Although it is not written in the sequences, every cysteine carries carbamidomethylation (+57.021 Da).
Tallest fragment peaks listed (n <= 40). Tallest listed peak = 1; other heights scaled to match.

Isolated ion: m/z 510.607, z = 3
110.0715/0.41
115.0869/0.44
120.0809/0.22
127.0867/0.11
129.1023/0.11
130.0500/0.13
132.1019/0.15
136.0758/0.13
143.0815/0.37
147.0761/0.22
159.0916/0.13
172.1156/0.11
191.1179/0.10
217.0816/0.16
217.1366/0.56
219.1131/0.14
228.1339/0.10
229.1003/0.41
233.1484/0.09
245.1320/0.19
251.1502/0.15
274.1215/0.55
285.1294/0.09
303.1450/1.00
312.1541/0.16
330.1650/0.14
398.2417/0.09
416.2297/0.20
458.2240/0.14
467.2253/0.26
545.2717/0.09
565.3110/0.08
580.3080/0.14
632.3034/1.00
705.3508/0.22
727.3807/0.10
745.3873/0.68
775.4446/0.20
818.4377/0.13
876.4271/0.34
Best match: NNLLAWLSADEKR
Confidence in the match: low, 55%
Measured neutral mass: 1528.799 Da
Fragment assignments:
110.0715/0.41 [?]
115.0869/0.44 [?]
120.0809/0.22 [?]
127.0867/0.11 [?]
129.1023/0.11 [?]
130.0500/0.13 [?]
132.1019/0.15 [?]
136.0758/0.13 [?]
143.0815/0.37 [?]
147.0761/0.22 [?]
159.0916/0.13 [immonium W]
172.1156/0.11 [?]
191.1179/0.10 [?]
217.0816/0.16 [?]
217.1366/0.56 [?]
219.1131/0.14 [?]
228.1339/0.10 [?]
229.1003/0.41 [?]
233.1484/0.09 [?]
245.1320/0.19 [?]
251.1502/0.15 [?]
274.1215/0.55 [?]
285.1294/0.09 [?]
303.1450/1.00 [?]
312.1541/0.16 [?]
330.1650/0.14 [?]
398.2417/0.09 [?]
416.2297/0.20 [?]
458.2240/0.14 [?]
467.2253/0.26 [?]
545.2717/0.09 [?]
565.3110/0.08 [?]
580.3080/0.14 [?]
632.3034/1.00 [?]
705.3508/0.22 [y6]
727.3807/0.10 [?]
745.3873/0.68 [?]
775.4446/0.20 [?]
818.4377/0.13 [y7]
876.4271/0.34 [?]

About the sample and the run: The analysed material came from Nematostella vectensis. Cleavage enzyme: trypsin. Data acquired on Q Exactive. Charge deconvolution was applied to those fragments whose charge was readable.